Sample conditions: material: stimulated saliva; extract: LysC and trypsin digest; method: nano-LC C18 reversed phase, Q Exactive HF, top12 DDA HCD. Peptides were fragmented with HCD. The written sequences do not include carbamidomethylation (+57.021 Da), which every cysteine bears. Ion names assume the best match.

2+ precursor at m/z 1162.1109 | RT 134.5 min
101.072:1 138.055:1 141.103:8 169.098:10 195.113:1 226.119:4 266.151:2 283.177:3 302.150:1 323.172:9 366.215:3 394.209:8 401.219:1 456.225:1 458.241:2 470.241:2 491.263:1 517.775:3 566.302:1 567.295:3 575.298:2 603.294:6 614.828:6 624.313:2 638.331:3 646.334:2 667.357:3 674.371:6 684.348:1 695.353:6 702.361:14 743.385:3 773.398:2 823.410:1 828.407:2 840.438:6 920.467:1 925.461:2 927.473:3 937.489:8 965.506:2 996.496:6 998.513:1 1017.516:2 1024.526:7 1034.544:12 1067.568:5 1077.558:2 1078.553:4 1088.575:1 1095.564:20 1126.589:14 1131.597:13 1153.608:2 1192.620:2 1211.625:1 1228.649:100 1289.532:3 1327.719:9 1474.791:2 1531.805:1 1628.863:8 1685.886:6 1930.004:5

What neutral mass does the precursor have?
2322.207 Da [(m/z − 1.00728) × 2].

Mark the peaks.
y6 at 646.334; y7 at 743.385; y8 at 840.438; y9 at 937.489; y10 at 1034.544; y11 at 1131.597; y11++ at 566.302; y12 at 1228.649; y12++ at 614.828; y13 at 1327.719; y14 at 1474.791; y15 at 1531.805; y16 at 1628.863; y17 at 1685.886; y19 at 1930.004; y19++ at 965.506; y22++ at 1126.589; b2 at 169.098; b3 at 266.151; b4 at 394.209; b5 at 491.263; b6 at 638.331; b7 at 695.353; b10 at 996.496; b11 at 1095.564; b12 at 1192.620; y8-NH3 at 823.410; y9-NH3 at 920.467; y10-NH3 at 1017.516; y12-NH3 at 1211.625; b11-H2O at 1077.558; a2 at 141.103; a4 at 366.215; a7 at 667.357; a11 at 1067.568; PP internal at 195.113; PQ internal at 226.119; PFG internal at 302.150; PPQ internal at 323.172; PGFV internal at 401.219; PFGPG internal at 456.225; PQPF internal at 470.241; PPQPF internal at 567.295; PFGPGF internal at 603.294; PPQPFG internal at 624.313; immonium Q at 101.072

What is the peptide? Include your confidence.
APPQPFGPGFVPPPPPPPYGPGR
Reliability: very strong

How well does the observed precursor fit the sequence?
Theory gives m/z 1162.1048; the error is then +5.3 ppm.

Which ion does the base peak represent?
It is y12 at m/z 1228.649: the last 12 residues (PPPPPPPYGPGR), charge 1+.

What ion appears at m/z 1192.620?
m/z 1192.620 represents b12, namely the first 12 residues (APPQPFGPGFVP), charge 1+.

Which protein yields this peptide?
Submaxillary gland androgen-regulated protein 3B (SMR3B, P02814), residues 36 to 58.